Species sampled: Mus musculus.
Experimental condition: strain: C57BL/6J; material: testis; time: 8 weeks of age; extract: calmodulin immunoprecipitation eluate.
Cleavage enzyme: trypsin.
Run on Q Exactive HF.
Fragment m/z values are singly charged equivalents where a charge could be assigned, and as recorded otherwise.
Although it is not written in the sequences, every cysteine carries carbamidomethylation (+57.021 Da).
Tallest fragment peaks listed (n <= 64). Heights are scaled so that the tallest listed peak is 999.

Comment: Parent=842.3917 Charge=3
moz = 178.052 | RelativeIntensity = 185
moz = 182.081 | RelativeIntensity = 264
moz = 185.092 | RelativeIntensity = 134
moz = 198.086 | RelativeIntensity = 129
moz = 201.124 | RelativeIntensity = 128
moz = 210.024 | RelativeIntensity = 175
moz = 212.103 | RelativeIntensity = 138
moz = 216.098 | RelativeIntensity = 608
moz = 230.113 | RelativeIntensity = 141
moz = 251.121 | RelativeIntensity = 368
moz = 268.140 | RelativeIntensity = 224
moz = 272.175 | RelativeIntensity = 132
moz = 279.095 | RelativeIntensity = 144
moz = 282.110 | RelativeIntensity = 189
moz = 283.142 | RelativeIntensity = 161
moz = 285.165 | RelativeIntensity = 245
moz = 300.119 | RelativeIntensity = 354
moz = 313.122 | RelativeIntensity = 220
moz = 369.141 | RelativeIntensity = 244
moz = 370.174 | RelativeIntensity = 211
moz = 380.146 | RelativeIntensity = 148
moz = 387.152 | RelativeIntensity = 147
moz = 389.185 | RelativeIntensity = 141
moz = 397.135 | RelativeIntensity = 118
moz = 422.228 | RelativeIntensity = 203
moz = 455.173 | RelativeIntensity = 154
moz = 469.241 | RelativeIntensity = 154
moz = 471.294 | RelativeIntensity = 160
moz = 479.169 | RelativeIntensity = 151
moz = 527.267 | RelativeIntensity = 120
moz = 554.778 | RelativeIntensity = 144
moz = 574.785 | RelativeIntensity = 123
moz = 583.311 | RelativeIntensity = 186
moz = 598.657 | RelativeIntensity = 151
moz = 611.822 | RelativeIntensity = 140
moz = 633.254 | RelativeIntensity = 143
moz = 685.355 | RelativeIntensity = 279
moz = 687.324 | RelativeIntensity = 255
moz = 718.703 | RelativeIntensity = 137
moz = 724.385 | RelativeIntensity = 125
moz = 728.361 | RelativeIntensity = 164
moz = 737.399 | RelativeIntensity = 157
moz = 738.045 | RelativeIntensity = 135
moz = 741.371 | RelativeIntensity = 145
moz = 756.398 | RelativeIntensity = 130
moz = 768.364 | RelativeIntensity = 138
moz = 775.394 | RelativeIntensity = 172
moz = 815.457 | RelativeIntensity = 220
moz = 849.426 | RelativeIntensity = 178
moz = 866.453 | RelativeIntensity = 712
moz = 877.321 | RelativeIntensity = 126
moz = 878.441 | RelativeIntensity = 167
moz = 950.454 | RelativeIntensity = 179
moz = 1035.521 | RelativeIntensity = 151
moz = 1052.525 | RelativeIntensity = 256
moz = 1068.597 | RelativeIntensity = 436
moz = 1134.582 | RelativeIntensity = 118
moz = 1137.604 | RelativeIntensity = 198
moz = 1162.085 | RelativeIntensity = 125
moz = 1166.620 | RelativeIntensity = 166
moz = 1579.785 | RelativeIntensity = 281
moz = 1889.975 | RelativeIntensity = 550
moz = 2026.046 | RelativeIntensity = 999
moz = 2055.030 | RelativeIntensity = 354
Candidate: QRPGQGLEWIGEIDPSDSYTNY, 90%
Modified residues: none; Elemental formula: C111H161N29O39; Intensity explained: 29%; Backbone bonds with an ion: 8 of 21; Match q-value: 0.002; Measured neutral mass: 2524.153 Da
Annotated peaks: [(866.453, "b8"), (300.119, "internal DPS"), (1579.785, "b14"), (182.081, "y1"), (1052.525, "b9"), (285.165, "b2"), (268.140, "b2-NH3"), (282.110, "internal DPS-H2O"), (583.311, "b10 2+"), (849.426, "b8-NH3"), (283.142, "internal PGQ"), (737.399, "b7"), (1035.521, "b9-NH3"), (380.146, "y3-NH3"), (387.152, "internal PSDS"), (279.095, "y2-NH3"), (611.822, "b11 2+"), (574.785, "b10-NH3 2+")]